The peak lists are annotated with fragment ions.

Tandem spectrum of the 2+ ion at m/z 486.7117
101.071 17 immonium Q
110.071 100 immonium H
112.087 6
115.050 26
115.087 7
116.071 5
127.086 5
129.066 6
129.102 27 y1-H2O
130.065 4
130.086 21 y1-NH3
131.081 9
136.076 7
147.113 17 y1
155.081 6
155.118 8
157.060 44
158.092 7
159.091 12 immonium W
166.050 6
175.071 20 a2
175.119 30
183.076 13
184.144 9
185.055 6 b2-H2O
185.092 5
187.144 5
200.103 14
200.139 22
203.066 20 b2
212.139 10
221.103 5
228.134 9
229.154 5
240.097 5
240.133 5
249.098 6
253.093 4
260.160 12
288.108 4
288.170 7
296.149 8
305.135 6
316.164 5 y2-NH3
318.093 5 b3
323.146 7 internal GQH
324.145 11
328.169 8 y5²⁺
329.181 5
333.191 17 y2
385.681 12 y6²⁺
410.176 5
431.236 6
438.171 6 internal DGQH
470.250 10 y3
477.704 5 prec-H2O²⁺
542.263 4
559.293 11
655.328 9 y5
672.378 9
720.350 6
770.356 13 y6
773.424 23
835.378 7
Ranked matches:
1) SDDGQHWK - 0.99
Modifications: none
Calculated mass: 971.4097 Da
Intensity explained: 45%
Bond coverage: 5 of 7
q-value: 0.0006
Residues whose order the peaks leave open: S1-D2, G4-Q5

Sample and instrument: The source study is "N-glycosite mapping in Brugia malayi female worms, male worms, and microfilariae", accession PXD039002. Species of origin: Brugia malayi. Experimental condition: material: microfilariae; time: microfilariae; treatment: PNGase F deglycosylation in 18O water; extract: total tryptic peptides (no enrichment). Cleaved with trypsin. Instrument: Q Exactive; fragmentation: HCD.